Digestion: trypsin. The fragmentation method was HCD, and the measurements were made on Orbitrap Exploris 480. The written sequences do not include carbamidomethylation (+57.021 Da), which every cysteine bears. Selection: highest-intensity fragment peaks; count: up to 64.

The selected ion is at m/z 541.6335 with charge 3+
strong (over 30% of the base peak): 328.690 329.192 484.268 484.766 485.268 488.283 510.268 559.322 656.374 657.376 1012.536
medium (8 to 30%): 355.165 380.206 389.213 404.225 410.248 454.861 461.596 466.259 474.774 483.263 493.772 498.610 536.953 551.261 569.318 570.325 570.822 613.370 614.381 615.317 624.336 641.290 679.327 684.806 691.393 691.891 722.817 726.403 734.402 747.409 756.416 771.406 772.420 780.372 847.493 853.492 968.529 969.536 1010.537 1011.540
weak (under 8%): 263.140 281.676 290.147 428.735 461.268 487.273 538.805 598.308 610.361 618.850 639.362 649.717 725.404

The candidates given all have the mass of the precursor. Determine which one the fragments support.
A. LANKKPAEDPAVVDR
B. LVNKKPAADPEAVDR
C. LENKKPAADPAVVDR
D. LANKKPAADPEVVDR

Candidate C, LENKKPAADPAVVDR. The matched b and y ions number 8 for A, 2 for B, 11 for C and 3 for D.

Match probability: 99%
Peaks accounted for: {"y2": 290.147, "y3": 389.213, "y4": 488.283, "y5": 559.322, "y6": 656.374, "y6^2+": 328.690, "y7": 771.406, "y10": 1010.537, "b4": 485.268, "b5": 613.370, "b9^2+": 484.268, "internal PAAD": 355.165, "b9^2+ M+1": 484.766}